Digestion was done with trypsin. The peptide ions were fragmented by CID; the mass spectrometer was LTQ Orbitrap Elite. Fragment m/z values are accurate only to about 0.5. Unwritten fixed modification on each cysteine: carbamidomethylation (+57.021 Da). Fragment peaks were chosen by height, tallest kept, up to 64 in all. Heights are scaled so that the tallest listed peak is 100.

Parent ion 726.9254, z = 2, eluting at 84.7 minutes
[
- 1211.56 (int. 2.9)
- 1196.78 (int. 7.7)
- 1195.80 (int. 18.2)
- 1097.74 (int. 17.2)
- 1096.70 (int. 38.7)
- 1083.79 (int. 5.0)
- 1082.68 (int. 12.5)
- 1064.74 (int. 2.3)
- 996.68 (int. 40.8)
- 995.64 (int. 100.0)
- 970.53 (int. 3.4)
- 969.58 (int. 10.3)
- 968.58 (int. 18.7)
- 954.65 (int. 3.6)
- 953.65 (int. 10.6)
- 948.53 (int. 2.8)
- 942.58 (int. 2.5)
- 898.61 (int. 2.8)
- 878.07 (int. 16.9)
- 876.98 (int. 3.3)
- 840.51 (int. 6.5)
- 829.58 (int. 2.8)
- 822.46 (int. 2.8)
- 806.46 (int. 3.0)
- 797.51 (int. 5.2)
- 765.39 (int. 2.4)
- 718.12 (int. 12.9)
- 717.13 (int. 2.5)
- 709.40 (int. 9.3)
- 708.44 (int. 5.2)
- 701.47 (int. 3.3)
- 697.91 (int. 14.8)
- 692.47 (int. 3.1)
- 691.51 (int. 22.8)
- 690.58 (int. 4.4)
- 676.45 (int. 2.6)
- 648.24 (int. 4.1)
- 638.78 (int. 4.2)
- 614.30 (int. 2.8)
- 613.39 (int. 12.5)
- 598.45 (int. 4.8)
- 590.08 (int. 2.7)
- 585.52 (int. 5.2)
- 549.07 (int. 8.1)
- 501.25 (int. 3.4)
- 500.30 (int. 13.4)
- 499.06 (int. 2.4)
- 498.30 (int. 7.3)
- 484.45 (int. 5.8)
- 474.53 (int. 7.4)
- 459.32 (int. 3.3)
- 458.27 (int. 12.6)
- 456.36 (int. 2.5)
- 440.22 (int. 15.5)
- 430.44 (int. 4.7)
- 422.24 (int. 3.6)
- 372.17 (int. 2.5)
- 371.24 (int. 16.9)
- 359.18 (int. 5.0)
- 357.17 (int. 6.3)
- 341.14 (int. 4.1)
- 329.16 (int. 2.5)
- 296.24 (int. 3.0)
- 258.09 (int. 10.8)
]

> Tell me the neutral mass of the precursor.
The calculation (m/z − 1.00728) × 2 returns 1451.836 Da.

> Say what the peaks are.
y_3 (371.24), y_4 (500.30), y_5 (613.39), y_7 (797.51), y_8 (898.61), y_9 (995.64), y_9++ (498.30), y_10 (1096.70), y_10++ (549.07), y_11 (1195.80), y_11++ (598.45), y_13++ (676.45), b_3 (258.09), b_4 (357.17), b_5 (458.27), b_9 (840.51), b_10 (953.65), b_11 (1082.68), y_6-H2O (708.44), b_5-H2O (440.22), b_8-H2O (709.40), b_9-H2O (822.46), b_11-H2O (1064.74), a_4 (329.16), prec-H2O++ (718.12), y_3 isotope (372.17), b_5 isotope (459.32), y_4 isotope (501.25), y_5 isotope (614.30), b_10 isotope (954.65), y_9 isotope (996.68), b_11 isotope (1083.79), y_10 isotope (1097.74), y_11 isotope (1196.78)

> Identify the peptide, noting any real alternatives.
TGVVTPTAILEPVR
Estimated confidence: secure

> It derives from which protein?
DNA ligase (ligA, A0A7W0C0I8), residues 330 to 343.